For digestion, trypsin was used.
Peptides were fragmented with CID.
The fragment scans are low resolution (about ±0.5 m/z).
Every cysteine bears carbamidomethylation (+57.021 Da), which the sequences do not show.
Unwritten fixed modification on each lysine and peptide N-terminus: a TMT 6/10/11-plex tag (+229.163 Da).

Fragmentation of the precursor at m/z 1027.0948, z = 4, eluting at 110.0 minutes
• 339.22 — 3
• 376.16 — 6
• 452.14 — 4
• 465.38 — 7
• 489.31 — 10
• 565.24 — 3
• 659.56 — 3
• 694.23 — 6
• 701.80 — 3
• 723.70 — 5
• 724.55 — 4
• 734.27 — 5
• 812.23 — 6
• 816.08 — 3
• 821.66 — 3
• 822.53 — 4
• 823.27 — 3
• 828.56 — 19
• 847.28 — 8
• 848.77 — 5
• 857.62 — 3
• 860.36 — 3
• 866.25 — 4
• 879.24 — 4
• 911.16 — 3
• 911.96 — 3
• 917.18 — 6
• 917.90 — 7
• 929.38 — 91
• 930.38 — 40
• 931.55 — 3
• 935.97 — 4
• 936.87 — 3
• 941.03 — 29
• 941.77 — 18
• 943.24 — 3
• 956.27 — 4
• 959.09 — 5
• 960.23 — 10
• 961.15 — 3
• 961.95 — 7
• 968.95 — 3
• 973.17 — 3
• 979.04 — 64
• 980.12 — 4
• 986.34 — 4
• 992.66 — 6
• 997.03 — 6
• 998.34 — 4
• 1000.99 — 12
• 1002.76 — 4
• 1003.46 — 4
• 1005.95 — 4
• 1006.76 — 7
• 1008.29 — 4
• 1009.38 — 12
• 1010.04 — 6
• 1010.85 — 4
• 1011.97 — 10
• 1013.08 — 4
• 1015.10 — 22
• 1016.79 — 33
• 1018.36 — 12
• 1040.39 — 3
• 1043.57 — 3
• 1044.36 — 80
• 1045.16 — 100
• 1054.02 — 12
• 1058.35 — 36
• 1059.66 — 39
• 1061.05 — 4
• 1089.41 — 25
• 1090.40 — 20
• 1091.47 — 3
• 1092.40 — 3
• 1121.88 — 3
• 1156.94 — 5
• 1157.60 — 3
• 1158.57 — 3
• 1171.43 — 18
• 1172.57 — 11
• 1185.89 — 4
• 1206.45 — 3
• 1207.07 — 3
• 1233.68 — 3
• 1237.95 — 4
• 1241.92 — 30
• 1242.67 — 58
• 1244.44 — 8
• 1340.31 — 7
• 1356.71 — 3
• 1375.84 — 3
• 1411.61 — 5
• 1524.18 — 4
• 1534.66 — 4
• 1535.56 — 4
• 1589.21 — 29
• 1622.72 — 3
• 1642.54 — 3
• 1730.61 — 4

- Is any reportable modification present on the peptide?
  None.

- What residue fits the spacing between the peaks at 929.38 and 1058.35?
  With a residue mass of 129.04, glutamate (E) matches the gap of 128.97.

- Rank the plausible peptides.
  QFLELVSCLTNPVKPQGIPVAALLEPDEVLK
Match probability: 99%

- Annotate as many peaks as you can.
  376.16 y1, 489.31 y2, 860.36 b5, 929.38 y6, 930.38 y6 13C, 1000.99 y17-NH3²⁺ or y17-H2O²⁺, 1009.38 y17²⁺, 1018.36 a7, 1040.39 y7-H2O, 1044.36 b14²⁺, 1058.35 y7, 1156.94 b16²⁺, 1171.43 y8, 1172.57 y8 13C, 1206.45 b8, 1242.67 b18²⁺, 1340.31 b20²⁺, 1375.84 b21²⁺, 1524.18 b24²⁺, 1534.66 b11, 1535.56 b11 13C, 1589.21 b25²⁺, 1622.72 y13

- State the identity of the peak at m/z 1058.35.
  Ion y7 is the peak at m/z 1058.35: the last 7 residues (EPDEVLK), charge 1+.

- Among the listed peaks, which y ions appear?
  y1, y2, y6, y7, y8, y13 and y17.

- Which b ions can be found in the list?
  b5, b8, b11, b14, b16, b18, b20, b21, b24 and b25.

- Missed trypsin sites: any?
  No missed cleavages.